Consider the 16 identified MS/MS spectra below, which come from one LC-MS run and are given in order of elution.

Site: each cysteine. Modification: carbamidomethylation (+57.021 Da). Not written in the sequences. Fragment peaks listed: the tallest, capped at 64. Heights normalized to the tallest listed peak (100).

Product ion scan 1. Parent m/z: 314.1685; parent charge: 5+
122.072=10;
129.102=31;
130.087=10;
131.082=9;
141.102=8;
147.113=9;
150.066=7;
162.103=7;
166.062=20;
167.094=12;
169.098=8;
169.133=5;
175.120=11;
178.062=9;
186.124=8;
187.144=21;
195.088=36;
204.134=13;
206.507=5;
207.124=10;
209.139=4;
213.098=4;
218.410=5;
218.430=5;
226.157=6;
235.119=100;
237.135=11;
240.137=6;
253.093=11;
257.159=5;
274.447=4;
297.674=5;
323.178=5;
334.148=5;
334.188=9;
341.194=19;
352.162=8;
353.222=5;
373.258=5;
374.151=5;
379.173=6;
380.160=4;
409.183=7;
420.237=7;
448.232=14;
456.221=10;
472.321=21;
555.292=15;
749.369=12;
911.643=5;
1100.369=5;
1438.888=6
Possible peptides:
1. PHVNVGTIGHVDHGK (prob. 90%)
Mods: none
Elemental formula: C68H107N23O20
Explained intensity: 48%
Neutral mass: 1565.806 Da
Annotated peaks:
  147.113 y_1
  204.134 y_2
  341.194 y_3
  456.221 y_4
  555.292 y_5
  749.369 y_7
  235.119 b_2
  334.188 b_3
  448.232 b_4
  129.102 y_1-H2O
  130.087 y_1-NH3
  186.124 y_2-H2O
  207.124 a_2
  420.237 a_4
  352.162 int(HVD)
  409.183 int(GHVD)

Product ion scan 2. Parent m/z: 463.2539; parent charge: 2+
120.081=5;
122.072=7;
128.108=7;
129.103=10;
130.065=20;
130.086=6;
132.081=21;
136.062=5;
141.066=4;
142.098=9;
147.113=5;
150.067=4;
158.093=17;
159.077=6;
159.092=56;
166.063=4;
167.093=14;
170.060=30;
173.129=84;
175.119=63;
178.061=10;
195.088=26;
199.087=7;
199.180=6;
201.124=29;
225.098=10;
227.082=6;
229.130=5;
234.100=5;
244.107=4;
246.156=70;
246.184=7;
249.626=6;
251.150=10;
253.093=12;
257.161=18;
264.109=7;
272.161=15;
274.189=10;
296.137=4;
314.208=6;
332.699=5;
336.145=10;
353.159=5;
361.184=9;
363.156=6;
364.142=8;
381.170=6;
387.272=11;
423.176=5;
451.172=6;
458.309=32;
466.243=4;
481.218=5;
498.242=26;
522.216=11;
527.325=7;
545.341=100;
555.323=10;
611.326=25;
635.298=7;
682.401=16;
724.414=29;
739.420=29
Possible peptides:
1. WGHSAIVR (prob. 99%)
Mods: none
Elemental formula: C42H64N14O10
Explained intensity: 39%
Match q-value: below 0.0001
Neutral mass: 924.493 Da
Annotated peaks:
  175.119 y_1
  274.189 y_2
  387.272 y_3
  458.309 y_4
  545.341 y_5
  682.401 y_6
  739.420 y_7
  244.107 b_2
  381.170 b_3
  158.093 y_1-NH3
  257.161 y_2-NH3
  527.325 y_5-H2O
  332.699 y_6-H2O(2+)
  363.156 b_3-H2O
  272.161 int(SAI)
  296.137 int(HSA)
  353.159 int(GHSA)
  159.092 Imm-W
Apparently also in the isolation window: SIILHDAR (2+, m/z 462.77): b_2 201.124, y_2 246.156, b_3 314.208, y_3 361.184, y_4 498.242, y_5 611.326, y_6 724.414

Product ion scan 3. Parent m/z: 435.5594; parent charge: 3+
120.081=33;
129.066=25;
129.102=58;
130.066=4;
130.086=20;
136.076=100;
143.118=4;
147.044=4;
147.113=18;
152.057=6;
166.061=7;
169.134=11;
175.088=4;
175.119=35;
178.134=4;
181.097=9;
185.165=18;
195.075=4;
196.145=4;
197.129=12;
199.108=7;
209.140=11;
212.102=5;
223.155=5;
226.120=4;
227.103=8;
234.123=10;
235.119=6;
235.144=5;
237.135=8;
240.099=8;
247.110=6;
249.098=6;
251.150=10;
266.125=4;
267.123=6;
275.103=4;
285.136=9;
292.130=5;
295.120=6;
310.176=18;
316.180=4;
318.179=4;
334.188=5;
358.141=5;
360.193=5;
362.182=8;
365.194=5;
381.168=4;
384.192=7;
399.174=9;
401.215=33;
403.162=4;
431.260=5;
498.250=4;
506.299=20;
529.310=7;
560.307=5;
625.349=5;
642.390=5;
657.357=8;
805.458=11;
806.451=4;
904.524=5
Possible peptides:
1. EQYQLHPVYK (prob. 90%)
Mods: none
Elemental formula: C61H89N15O17
Explained intensity: 37%
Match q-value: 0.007
Neutral mass: 1303.656 Da
Annotated peaks:
  147.113 y_1
  310.176 y_2
  506.299 y_4
  498.250 b_8(2+)
  129.102 y_1-H2O
  130.086 y_1-NH3
  240.099 b_2-H2O
  403.162 b_3-H2O
  334.188 int(HPV)
  360.193 int(PVY)
  136.076 Imm-Y
Apparently also in the isolation window: NFHVYIKPER (3+, m/z 434.90): y_1 175.119, y_3 401.215, y_4 529.310, y_5 642.390, y_6 805.458, y_7 904.524

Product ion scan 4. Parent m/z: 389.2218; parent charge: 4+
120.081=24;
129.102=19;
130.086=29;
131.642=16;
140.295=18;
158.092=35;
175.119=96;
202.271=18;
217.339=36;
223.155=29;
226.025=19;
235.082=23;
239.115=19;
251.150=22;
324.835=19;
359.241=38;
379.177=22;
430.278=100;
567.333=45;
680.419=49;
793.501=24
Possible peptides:
1. LNHSATHLLHAALR (prob. 90%)
Mods: none
Elemental formula: C68H112N24O18
Explained intensity: 65%
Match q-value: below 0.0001
Neutral mass: 1552.858 Da
Annotated peaks:
  175.119 y_1
  359.241 y_3
  430.278 y_4
  567.333 y_5
  680.419 y_6
  793.501 y_7
  158.092 y_1-NH3
  223.155 int(HL-CO)
  239.115 int(TH)
  251.150 int(HL)

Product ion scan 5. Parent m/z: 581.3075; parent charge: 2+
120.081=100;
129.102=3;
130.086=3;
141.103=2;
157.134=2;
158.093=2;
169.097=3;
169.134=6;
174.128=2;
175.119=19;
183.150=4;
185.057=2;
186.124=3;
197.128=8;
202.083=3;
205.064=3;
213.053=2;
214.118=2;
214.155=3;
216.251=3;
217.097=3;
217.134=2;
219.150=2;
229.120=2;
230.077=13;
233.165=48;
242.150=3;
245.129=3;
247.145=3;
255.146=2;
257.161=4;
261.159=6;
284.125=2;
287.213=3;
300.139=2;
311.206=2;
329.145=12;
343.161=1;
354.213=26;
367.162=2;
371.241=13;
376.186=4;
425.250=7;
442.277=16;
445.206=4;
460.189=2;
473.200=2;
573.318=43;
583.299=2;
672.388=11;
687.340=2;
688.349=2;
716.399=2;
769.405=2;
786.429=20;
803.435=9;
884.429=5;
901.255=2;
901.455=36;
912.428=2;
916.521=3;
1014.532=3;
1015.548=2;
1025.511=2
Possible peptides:
1. FIDNVMAPVR (prob. 99%)
Mods: none
Elemental formula: C52H84N14O14S
Explained intensity: 84%
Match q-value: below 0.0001
Neutral mass: 1160.600 Da
Annotated peaks:
  175.119 y_1
  371.241 y_3
  442.277 y_4
  573.318 y_5
  672.388 y_6
  786.429 y_7
  901.455 y_8
  1014.532 y_9
  261.159 b_2
  376.186 b_3
  158.093 y_1-NH3
  257.161 y_2-NH3
  354.213 y_3-NH3
  425.250 y_4-NH3
  769.405 y_7-NH3
  884.429 y_8-NH3
  473.200 b_4-NH3
  233.165 a_2
  141.103 int(AP-CO)
  169.097 int(AP)
  169.134 int(PV-CO)
  186.124 int(NV-CO)
  197.128 int(PV)
  202.083 int(DN-CO)
  214.118 int(NV)
  229.120 int(ID)
  230.077 int(DN)
  300.139 int(MAP)
  329.145 int(DNV)
  343.161 int(IDN)
  460.189 int(DNVM)
  120.081 Imm-F

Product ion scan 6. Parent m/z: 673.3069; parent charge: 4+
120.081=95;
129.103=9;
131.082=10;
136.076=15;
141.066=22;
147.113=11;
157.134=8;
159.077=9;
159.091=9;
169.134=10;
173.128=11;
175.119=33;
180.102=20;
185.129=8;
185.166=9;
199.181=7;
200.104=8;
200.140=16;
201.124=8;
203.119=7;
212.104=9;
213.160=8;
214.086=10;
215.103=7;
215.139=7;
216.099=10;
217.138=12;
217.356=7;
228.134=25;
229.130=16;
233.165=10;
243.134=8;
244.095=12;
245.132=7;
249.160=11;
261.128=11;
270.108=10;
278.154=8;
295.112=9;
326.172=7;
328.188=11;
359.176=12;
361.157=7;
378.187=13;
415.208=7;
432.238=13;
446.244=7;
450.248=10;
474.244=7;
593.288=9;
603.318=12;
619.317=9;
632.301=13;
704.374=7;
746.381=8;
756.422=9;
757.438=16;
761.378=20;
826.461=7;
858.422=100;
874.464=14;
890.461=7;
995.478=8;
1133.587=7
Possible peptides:
1. GTENEDFM[Oxidation]FLNLGPNHPSSHGAFR (prob. 90%)
Mods: oxidation on M8
Elemental formula: C117H168N34O38S
Explained intensity: 40%
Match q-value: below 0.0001
Neutral mass: 2689.198 Da
Annotated peaks:
  175.119 y_1
  450.248 y_4
  761.378 y_7
  858.422 y_8
  995.478 y_9
  632.301 y_12(2+)
  159.077 b_2
  432.238 y_4-H2O
  141.066 b_2-H2O
  270.108 b_3-H2O
  131.082 a_2
  120.081 Imm-F

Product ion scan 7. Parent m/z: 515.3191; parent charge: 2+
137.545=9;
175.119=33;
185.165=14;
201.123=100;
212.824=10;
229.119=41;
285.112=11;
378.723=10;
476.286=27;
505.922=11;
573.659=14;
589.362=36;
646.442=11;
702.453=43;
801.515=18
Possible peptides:
1. DIVIISTLR (prob. 99%)
Mods: none
Elemental formula: C46H84N12O14
Explained intensity: 77%
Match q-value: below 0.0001
Neutral mass: 1028.624 Da
Annotated peaks:
  175.119 y_1
  476.286 y_4
  589.362 y_5
  702.453 y_6
  801.515 y_7
  229.119 b_2
  201.123 a_2

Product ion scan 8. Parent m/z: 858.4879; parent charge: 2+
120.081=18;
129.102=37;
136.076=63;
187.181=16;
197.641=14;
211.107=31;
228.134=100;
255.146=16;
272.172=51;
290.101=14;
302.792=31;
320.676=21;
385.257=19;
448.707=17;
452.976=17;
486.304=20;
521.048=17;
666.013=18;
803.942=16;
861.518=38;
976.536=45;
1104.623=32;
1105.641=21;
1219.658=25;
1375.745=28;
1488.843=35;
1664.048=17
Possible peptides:
1. VQLGVDKDVYLTIPR (prob. 99%)
Mods: none
Elemental formula: C78H130N20O23
Explained intensity: 65%
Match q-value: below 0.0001
Neutral mass: 1714.961 Da
Annotated peaks:
  272.172 y_2
  385.257 y_3
  486.304 y_4
  861.518 y_7
  976.536 y_8
  1104.623 y_9
  1219.658 y_10
  1375.745 y_12
  1488.843 y_13
  228.134 b_2
  255.146 y_2-NH3
  211.107 b_2-NH3
  136.076 Imm-Y

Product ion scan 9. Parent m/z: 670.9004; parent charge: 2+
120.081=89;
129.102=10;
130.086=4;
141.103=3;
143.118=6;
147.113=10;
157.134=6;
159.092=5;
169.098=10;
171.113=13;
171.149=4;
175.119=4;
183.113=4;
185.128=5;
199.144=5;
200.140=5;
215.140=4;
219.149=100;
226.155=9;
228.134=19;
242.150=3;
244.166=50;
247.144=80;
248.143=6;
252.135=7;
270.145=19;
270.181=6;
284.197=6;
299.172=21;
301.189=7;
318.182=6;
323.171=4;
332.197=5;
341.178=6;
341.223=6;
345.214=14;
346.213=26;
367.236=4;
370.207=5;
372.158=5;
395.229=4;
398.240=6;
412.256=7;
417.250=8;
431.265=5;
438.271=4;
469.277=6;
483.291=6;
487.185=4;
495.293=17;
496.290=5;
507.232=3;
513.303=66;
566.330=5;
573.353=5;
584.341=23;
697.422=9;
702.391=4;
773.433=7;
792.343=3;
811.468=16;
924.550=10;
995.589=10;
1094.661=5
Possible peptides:
1. FVVALNLAPATPK (prob. 99%)
Mods: none
Elemental formula: C64H105N15O16
Explained intensity: 85%
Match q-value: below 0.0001
Neutral mass: 1339.786 Da
Annotated peaks:
  147.113 y_1
  244.166 y_2
  345.214 y_3
  513.303 y_5
  584.341 y_6
  697.422 y_7
  811.468 y_8
  924.550 y_9
  995.589 y_10
  1094.661 y_11
  247.144 b_2
  346.213 b_3
  417.250 b_4
  129.102 y_1-H2O
  130.086 y_1-NH3
  226.155 y_2-H2O
  398.240 y_4-H2O
  495.293 y_5-H2O
  566.330 y_6-H2O
  219.149 a_2
  141.103 int(AP-CO)
  143.118 int(VA-CO)
  157.134 int(AL-CO)
  169.098 int(AP)
  171.113 int(VA)
  171.149 int(VV-CO)
  185.128 int(AL)
  199.144 int(VV)
  200.140 int(LN-CO)
  228.134 int(LN)
  252.135 int(PAT-H2O)
  270.145 int(PAT)
  270.181 int(VVA)
  284.197 int(VAL)
  299.172 int(ALN)
  412.256 int(ALNL)
  120.081 Imm-F

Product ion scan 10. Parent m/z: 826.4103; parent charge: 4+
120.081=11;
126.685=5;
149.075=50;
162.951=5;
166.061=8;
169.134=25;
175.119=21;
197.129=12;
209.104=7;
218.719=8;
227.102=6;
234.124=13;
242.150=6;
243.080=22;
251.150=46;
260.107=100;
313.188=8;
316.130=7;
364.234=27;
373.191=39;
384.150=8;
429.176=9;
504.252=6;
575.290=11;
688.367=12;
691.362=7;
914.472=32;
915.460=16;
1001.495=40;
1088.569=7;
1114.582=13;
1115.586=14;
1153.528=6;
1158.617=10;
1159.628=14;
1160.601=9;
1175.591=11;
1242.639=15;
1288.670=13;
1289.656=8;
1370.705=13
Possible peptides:
1. MQLAPVGTQAHEWFQAHQQISPELANSQR (prob. 90%)
Mods: none
Elemental formula: C144H220N44O44S
Explained intensity: 60%
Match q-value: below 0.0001
Neutral mass: 3301.612 Da
Annotated peaks:
  175.119 y_1
  504.252 y_4
  575.290 y_5
  688.367 y_6
  914.472 y_8
  1001.495 y_9
  1114.582 y_10
  1242.639 y_11
  1370.705 y_12
  260.107 b_2
  373.191 b_3
  243.080 b_2-NH3
  169.134 int(PV-CO)
  197.129 int(PV)
  209.104 int(AH)
  227.102 int(PE)
  242.150 int(QL)
  313.188 int(QLA)
  316.130 int(EW)
  120.081 Imm-F
  1115.586 y_10+i

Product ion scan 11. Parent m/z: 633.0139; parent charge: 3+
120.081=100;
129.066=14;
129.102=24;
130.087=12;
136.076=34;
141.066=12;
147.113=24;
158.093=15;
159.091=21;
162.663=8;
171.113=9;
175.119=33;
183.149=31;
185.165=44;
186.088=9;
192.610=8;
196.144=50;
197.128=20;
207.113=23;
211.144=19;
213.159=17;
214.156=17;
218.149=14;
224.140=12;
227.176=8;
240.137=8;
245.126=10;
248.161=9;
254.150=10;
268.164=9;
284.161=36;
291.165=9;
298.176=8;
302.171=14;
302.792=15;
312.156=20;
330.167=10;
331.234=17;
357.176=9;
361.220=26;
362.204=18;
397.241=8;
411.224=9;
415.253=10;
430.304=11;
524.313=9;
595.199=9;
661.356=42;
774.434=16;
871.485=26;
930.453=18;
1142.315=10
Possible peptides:
1. VIESLINAGEPLGLEAGSK (prob. 90%)
Mods: none
Elemental formula: C83H141N21O29
Explained intensity: 30%
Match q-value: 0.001
Neutral mass: 1896.020 Da
Annotated peaks:
  147.113 y_1
  291.165 y_3
  362.204 y_4
  661.356 y_7
  774.434 y_8
  871.485 y_9
  213.159 b_2
  129.102 y_1-H2O
  130.087 y_1-NH3
  411.224 b_4-H2O
  524.313 b_5-H2O
  185.165 a_2
  268.164 int(PLG)
  312.156 int(IES-H2O)
  330.167 int(IES)

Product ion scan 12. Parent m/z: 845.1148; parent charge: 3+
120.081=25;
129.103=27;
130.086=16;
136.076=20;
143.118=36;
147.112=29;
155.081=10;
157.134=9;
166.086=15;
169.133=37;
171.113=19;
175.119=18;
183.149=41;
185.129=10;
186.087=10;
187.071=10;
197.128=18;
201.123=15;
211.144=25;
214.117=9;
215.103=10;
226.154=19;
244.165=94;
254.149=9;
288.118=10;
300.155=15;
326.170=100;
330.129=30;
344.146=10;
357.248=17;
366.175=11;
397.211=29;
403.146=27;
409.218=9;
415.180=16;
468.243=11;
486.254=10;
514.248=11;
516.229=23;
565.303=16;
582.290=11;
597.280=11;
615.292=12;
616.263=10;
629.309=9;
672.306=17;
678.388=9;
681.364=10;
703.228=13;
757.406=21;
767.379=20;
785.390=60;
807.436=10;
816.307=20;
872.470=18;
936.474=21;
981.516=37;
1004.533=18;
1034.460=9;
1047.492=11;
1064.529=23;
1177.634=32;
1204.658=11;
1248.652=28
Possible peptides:
1. FTQHTGIPVPLDAANVDTDAIIPK (prob. 90%)
Mods: none
Elemental formula: C114H181N29O36
Explained intensity: 45%
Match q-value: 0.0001
Neutral mass: 2532.323 Da
Annotated peaks:
  147.112 y_1
  244.165 y_2
  357.248 y_3
  872.470 y_8
  514.248 b_4
  615.292 b_5
  672.306 b_6
  785.390 b_7
  981.516 b_9
  129.103 y_1-H2O
  130.086 y_1-NH3
  226.154 y_2-H2O
  597.280 b_5-H2O
  767.379 b_7-H2O
  288.118 int(TDA)
  300.155 int(LDA)
  326.170 int(PLD)
  403.146 int(DTDA)
  409.218 int(HTGI)
  468.243 int(PLDAA)
  582.290 int(PLDAAN)
  120.081 Imm-F
Apparently also in the isolation window: VDDIALQEELGFVSR (2+, m/z 845.93): y_1 175.119, b_2 215.103, b_3 330.129, y_6 678.388, y_7 807.436, y_8 936.474, y_9 1064.529, y_11 1248.652

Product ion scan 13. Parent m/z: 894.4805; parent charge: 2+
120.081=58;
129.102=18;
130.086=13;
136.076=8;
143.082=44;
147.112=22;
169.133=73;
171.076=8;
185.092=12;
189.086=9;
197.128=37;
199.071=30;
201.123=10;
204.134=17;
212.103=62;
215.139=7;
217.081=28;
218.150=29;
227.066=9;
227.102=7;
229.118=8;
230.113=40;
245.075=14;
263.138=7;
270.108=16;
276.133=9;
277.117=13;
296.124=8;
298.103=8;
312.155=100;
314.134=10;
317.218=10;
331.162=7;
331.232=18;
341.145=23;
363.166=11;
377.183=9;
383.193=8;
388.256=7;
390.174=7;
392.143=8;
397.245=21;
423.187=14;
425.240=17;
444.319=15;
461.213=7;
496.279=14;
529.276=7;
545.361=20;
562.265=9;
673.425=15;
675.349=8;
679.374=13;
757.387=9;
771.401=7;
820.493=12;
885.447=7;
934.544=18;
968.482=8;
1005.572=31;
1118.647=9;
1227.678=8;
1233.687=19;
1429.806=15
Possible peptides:
1. AASEPVDIANFQTLLAK (prob. 99%)
Mods: none
Elemental formula: C80H130N20O26
Explained intensity: 77%
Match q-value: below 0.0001
Neutral mass: 1786.946 Da
Annotated peaks:
  147.112 y_1
  218.150 y_2
  331.232 y_3
  444.319 y_4
  545.361 y_5
  673.425 y_6
  820.493 y_7
  934.544 y_8
  1005.572 y_9
  1118.647 y_10
  1233.687 y_11
  1429.806 y_13
  143.082 b_2
  230.113 b_3
  968.482 b_10
  129.102 y_1-H2O
  130.086 y_1-NH3
  201.123 y_2-NH3
  212.103 b_3-H2O
  341.145 b_4-H2O
  169.133 int(PV-CO)
  189.086 int(SE-CO)
  197.128 int(PV)
  199.071 int(SE-H2O)
  215.139 int(TL)
  217.081 int(SE)
  227.102 int(EP)
  229.118 int(DI)
  276.133 int(FQ)
  296.124 int(SEP-H2O)
  312.155 int(PVD)
  314.134 int(SEP)
  377.183 int(FQT)
  390.174 int(NFQ)
  425.240 int(PVDI)
  461.213 int(ANFQ)
  496.279 int(PVDIA)
  120.081 Imm-F
Apparently also in the isolation window: EDFEETFNVGSFAIGK (2+, m/z 895.42): y_2 204.134, b_2 245.075, y_3 317.218, y_4 388.256, b_3 392.143, y_7 679.374

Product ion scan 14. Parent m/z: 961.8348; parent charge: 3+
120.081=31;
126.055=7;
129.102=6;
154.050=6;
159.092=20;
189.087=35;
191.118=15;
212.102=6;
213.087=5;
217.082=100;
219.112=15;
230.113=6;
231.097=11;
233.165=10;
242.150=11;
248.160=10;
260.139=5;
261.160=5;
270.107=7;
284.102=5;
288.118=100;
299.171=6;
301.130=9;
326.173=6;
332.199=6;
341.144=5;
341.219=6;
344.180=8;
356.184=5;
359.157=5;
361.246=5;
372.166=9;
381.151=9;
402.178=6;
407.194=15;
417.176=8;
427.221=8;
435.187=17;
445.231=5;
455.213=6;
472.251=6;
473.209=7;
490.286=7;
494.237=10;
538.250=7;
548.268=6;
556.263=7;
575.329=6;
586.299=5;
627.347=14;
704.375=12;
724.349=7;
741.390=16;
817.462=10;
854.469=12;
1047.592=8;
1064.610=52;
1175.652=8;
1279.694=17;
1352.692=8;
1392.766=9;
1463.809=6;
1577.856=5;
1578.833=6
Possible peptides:
1. SEAFLQTELTWNALSQPLLNHEITK (prob. 99%)
Mods: none
Elemental formula: C130H203N33O41
Explained intensity: 88%
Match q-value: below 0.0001
Neutral mass: 2882.483 Da
Annotated peaks:
  248.160 y_2
  361.246 y_3
  490.286 y_4
  627.347 y_5
  741.390 y_6
  854.469 y_7
  1064.610 y_9
  1279.694 y_11
  1392.766 y_12
  1463.809 y_13
  1577.856 y_14
  217.082 b_2
  288.118 b_3
  435.187 b_4
  548.268 b_5
  129.102 y_1-H2O
  724.349 y_6-NH3
  1047.592 y_9-NH3
  1175.652 y_10-NH3
  270.107 b_3-H2O
  417.176 b_4-H2O
  189.087 a_2
  407.194 a_4
  191.118 int(AF-CO)
  212.102 int(QT-H2O)
  213.087 int(TE-H2O)
  219.112 int(AF)
  230.113 int(QT)
  231.097 int(TE)
  233.165 int(FL-CO)
  242.150 int(LQ)
  261.160 int(FL)
  299.171 int(NAL)
  301.130 int(WN)
  326.173 int(TEL-H2O)
  332.199 int(AFL)
  341.144 int(QTE-H2O)
  341.219 int(LLN)
  344.180 int(TEL)
  359.157 int(QTE)
  372.166 int(WNA)
  381.151 int(NHE)
  402.178 int(TWN)
  445.231 int(TELT)
  494.237 int(LNHE)
  575.329 int(PLLNH)
  704.375 int(PLLNHE)
  120.081 Imm-F
  159.092 Imm-W

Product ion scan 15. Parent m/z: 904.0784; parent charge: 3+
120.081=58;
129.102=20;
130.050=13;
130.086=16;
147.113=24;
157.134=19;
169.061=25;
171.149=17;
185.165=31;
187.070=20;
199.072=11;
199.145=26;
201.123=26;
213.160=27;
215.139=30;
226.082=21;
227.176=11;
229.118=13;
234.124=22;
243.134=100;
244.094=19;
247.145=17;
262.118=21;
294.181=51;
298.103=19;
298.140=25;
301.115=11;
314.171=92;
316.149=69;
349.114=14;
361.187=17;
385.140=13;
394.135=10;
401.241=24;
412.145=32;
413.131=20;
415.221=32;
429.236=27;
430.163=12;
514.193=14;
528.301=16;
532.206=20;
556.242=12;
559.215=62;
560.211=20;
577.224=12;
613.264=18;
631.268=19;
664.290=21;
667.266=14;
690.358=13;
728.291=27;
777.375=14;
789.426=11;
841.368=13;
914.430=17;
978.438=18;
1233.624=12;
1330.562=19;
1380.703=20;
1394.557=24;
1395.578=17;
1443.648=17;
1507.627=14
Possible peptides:
1. EGENFVVLSDILGDEDHLGDM[Oxidation]DFK (prob. 90%)
Mods: oxidation on M21
Elemental formula: C117H176N28O44S
Explained intensity: 47%
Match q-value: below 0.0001
Neutral mass: 2709.213 Da
Annotated peaks:
  147.113 y_1
  294.181 y_2
  556.242 y_4
  728.291 y_6
  841.368 y_7
  978.438 y_8
  1394.557 y_12
  1507.627 y_13
  187.070 b_2
  430.163 b_4
  577.224 b_5
  129.102 y_1-H2O
  130.086 y_1-NH3
  664.290 y_6-CH4SO
  777.375 y_7-CH4SO
  914.430 y_8-CH4SO
  169.061 b_2-H2O
  298.103 b_3-H2O
  412.145 b_4-H2O
  413.131 b_4-NH3
  559.215 b_5-H2O
  298.140 int(LSD-H2O)
  301.115 int(GEN)
  316.149 int(LSD)
  361.187 int(NFV)
  415.221 int(VLSD)
  429.236 int(LSDI)
  120.081 Imm-F

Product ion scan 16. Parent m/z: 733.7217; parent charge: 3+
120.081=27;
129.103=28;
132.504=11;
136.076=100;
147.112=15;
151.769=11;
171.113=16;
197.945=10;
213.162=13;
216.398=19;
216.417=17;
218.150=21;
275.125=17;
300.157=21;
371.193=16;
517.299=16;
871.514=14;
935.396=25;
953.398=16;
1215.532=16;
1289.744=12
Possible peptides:
1. HHFEVDTSYVIVAALGELAK (prob. 90%)
Mods: none
Elemental formula: C101H155N25O30
Explained intensity: 79%
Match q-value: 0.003
Neutral mass: 2198.143 Da
Annotated peaks:
  147.112 y_1
  218.150 y_2
  517.299 y_5
  871.514 y_9
  275.125 b_2
  953.398 b_8
  1215.532 b_10
  129.103 y_1-H2O
  935.396 b_8-H2O
  171.113 int(VA)
  300.157 int(LGE)
  371.193 int(ALGE)
  120.081 Imm-F
  136.076 Imm-Y

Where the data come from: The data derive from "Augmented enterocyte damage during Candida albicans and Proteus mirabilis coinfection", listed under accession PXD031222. The study's record names Candida albicans and Proteus mirabilis HI4320. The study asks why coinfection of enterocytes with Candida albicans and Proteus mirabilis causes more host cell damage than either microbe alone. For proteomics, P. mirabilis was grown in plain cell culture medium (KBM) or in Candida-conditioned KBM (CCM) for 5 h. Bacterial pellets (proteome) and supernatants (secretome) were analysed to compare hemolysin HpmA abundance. Sample conditions: strain: HI4320; medium: KBM cell culture medium; treatment: none (unconditioned medium); time: 5 h. The proteins had been digested by trypsin. MS used: Q Exactive HF.